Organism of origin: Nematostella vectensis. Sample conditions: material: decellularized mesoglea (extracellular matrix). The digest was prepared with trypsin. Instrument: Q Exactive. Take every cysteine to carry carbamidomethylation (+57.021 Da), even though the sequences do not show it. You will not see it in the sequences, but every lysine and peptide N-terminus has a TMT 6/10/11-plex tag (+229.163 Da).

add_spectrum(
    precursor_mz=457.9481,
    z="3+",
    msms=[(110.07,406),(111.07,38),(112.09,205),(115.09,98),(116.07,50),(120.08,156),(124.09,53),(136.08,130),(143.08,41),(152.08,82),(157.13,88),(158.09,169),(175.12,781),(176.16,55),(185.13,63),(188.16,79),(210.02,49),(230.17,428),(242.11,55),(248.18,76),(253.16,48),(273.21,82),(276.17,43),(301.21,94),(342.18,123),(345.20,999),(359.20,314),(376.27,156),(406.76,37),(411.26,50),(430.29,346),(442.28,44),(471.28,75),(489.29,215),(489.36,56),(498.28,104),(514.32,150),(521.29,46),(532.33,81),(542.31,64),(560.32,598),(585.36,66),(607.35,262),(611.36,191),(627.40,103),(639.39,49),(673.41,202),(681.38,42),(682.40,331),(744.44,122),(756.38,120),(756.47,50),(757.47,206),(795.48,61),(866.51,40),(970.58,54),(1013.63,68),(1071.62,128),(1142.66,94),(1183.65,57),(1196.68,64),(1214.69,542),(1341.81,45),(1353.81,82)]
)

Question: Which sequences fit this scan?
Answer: ATSAIALRPSR
Estimated probability: 0.99

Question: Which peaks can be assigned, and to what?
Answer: R-NH3 immonium (112.09), y1-NH3 (158.09), y1 (175.12), cleaved tag (230.17), a1 (273.21), b1 (301.21), y3-NH3 (342.18), y3 (359.20), y7++ (406.76), y8++ (442.28), b3-H2O (471.28), b3 (489.29), y4-NH3 (498.28), a4 (532.33), b4-H2O (542.31), b4 (560.32), y5-NH3 (611.36), b5 (673.41), y6-NH3 (682.40), b6 (744.44), y7-NH3 (795.48), y8-NH3 (866.51), y9 (970.58), b8 (1013.63), y10 (1071.62)

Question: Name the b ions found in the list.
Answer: b1, b3, b4, b5, b6 and b8.

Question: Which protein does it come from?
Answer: Uncharacterized protein (NEMVEDRAFT_v1g238064, A7RGF1), residues 282 to 292.